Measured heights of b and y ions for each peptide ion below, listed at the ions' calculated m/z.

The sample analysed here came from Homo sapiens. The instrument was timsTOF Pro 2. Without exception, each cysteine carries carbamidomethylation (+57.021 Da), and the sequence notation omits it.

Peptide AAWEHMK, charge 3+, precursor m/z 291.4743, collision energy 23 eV
```text
544.25 [1.00] [y4]
415.21 [0.67] [y3]
730.33 [0.62] [y5]
278.15 [0.51] [y2]
```

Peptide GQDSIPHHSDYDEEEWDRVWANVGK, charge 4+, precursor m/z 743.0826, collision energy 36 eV
```text
480.22 [1.00] [b9++]
866.90 [0.92] [y14++]
744.87 [0.81] [y12++]
809.39 [0.76] [y13++]
388.15 [0.74] [b4]
465.27 [0.73] [y8++]
948.43 [0.73] [y15++]
1334.06 [0.64] [b22++]
872.40 [0.61] [b8]
598.28 [0.60] [b6]
680.34 [0.57] [y11++]
1049.46 [0.56] [y17++]
417.25 [0.55] [y4]
1186.52 [0.55] [y19++]
1117.99 [0.51] [y18++]
1235.05 [0.45] [y20++]
301.11 [0.44] [b3]
735.34 [0.43] [b7]
1241.52 [0.41] [b20++]
488.28 [0.36] [y5]
204.13 [0.31] [y2]
929.53 [0.22] [y8]
1005.95 [0.21] [y16++]
674.36 [0.06] [y6]
1230.64 [0.06] [y10]
1392.62 [0.06] [y23++]
```

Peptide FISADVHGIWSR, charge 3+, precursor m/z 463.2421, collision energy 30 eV
```text
618.34 [1.00] [y5]
755.39 [0.43] [y6]
564.28 [0.36] [y10++]
520.77 [0.34] [y9++]
561.31 [0.32] [y4]
427.74 [0.31] [y7++]
378.20 [0.22] [y6++]
448.23 [0.21] [y3]
854.46 [0.21] [y7]
485.25 [0.20] [y8++]
620.83 [0.19] [y11++]
534.26 [0.16] [b5]
969.49 [0.14] [y8]
1127.56 [0.13] [y10]
1040.53 [0.12] [y9]
261.16 [0.12] [b2]
```

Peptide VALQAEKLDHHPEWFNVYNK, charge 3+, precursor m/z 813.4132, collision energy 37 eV
```text
978.47 [1.00] [y15++]
1146.56 [0.97] [b19++]
1008.01 [0.93] [b17++]
734.88 [0.81] [b13++]
621.83 [0.79] [b11++]
670.36 [0.72] [b12++]
598.79 [0.68] [y9++]
1013.99 [0.68] [y16++]
1134.56 [0.62] [y18++]
735.85 [0.62] [y11++]
1105.60 [0.60] [b10]
667.32 [0.59] [y10++]
1242.66 [0.50] [b11]
968.54 [0.40] [b9]
1196.57 [0.40] [y9]
1099.52 [0.31] [y8]
424.22 [0.28] [y3]
```

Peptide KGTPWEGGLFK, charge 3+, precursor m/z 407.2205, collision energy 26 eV
```text
521.31 [1.00] [y5]
287.17 [0.34] [b3]
384.22 [0.33] [b4]
699.35 [0.30] [b6]
650.35 [0.29] [y6]
294.18 [0.25] [y2]
836.43 [0.23] [y7]
464.29 [0.20] [y4]
407.27 [0.19] [y3]
570.30 [0.18] [b5]
813.39 [0.13] [b8]
147.59 [0.03] [y2++]
```

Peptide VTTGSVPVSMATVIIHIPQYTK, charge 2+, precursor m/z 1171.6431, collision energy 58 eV
```text
636.34 [1.00] [y5]
539.28 [0.65] [y4]
886.48 [0.41] [y7]
749.42 [0.40] [y6]
1131.57 [0.35] [b12]
1211.71 [0.33] [y10]
545.29 [0.33] [b6]
1112.65 [0.30] [y9]
741.41 [0.15] [b8]
959.49 [0.14] [b10]
999.56 [0.11] [y8]
```

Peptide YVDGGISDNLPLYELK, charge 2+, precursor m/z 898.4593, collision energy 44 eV
```text
762.44 [1.00] [y6]
1191.63 [0.80] [y10]
605.29 [0.73] [b6]
1034.48 [0.43] [b10]
1104.59 [0.42] [y9]
260.20 [0.39] [y2]
378.17 [0.38] [b3]
921.39 [0.36] [b9]
807.35 [0.35] [b8]
389.24 [0.33] [y3]
552.30 [0.30] [y4]
492.21 [0.28] [b5]
665.39 [0.28] [y5]
875.52 [0.27] [y7]
435.19 [0.26] [b4]
1361.73 [0.25] [y12]
1407.68 [0.24] [b13]
692.33 [0.22] [b7]
1304.71 [0.22] [y11]
1533.78 [0.21] [y14]
1244.62 [0.20] [b12]
989.57 [0.20] [y8]
1418.75 [0.08] [y13]
```

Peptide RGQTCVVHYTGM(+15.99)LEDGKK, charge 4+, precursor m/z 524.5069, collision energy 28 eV
```text
630.30 [1.00] [b11++]
576.30 [0.71] [y5]
603.27 [0.59] [b5]
703.82 [0.49] [b12++]
447.26 [0.43] [y4]
702.34 [0.41] [b6]
275.21 [0.38] [y2]
```

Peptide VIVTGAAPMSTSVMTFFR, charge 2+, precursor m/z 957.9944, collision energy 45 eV
```text
541.33 [1.00] [b6]
612.37 [0.95] [b7]
1303.62 [0.73] [y11]
701.34 [0.36] [y5]
213.16 [0.32] [b2]
312.23 [0.31] [b3]
800.41 [0.29] [y6]
322.19 [0.27] [y2]
1345.69 [0.24] [b14]
570.30 [0.23] [y4]
1502.71 [0.22] [y14]
413.28 [0.22] [b4]
469.26 [0.22] [y3]
709.42 [0.20] [b8]
840.46 [0.20] [b9]
1603.76 [0.20] [y15]
1374.65 [0.20] [y12]
887.44 [0.19] [y7]
988.49 [0.19] [y8]
1028.54 [0.18] [b11]
1075.52 [0.16] [y9]
470.30 [0.15] [b5]
927.50 [0.13] [b10]
1206.56 [0.13] [y10]
1445.69 [0.12] [y13]
1593.80 [0.07] [b16]
1446.73 [0.03] [b15]
```

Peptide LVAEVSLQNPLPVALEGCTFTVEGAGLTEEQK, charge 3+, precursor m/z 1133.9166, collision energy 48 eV
```text
932.47 [1.00] [y9]
1061.51 [0.86] [y10]
835.39 [0.85] [y15++]
840.48 [0.82] [b8]
804.41 [0.72] [y7]
1051.58 [0.67] [b10]
533.26 [0.65] [y4]
413.24 [0.62] [b4]
1118.54 [0.61] [y21++]
634.30 [0.59] [y5]
712.42 [0.59] [b7]
704.85 [0.58] [y13++]
213.16 [0.57] [b2]
1223.61 [0.55] [y23++]
512.31 [0.52] [b5]
599.34 [0.50] [b6]
1673.95 [0.50] [b16]
954.53 [0.50] [b9]
404.21 [0.48] [y3]
755.38 [0.47] [y14++]
1360.78 [0.45] [b13]
875.45 [0.44] [y8]
1261.63 [0.43] [y12]
275.17 [0.41] [y2]
1344.66 [0.40] [y25++]
1020.48 [0.39] [y19++]
863.90 [0.36] [y16++]
747.39 [0.29] [y6]
1160.58 [0.28] [y11]
1164.66 [0.26] [b11]
1431.82 [0.26] [b14]
1408.70 [0.19] [y13]
1544.90 [0.12] [b15]
```

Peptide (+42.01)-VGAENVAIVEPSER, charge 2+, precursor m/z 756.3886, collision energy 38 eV
```text
716.36 [1.00] [y6]
829.44 [0.86] [y7]
391.19 [0.65] [y3]
683.34 [0.36] [b7]
612.30 [0.33] [b6]
488.25 [0.25] [y4]
```

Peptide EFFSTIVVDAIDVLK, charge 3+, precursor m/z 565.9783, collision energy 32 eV
```text
474.29 [1.00] [y4]
773.44 [0.83] [y7]
658.41 [0.69] [y6]
359.27 [0.61] [y3]
511.22 [0.59] [b4]
587.38 [0.52] [y5]
725.35 [0.49] [b6]
424.19 [0.44] [b3]
971.58 [0.41] [y9]
612.27 [0.38] [b5]
824.42 [0.36] [b7]
872.51 [0.27] [y8]
```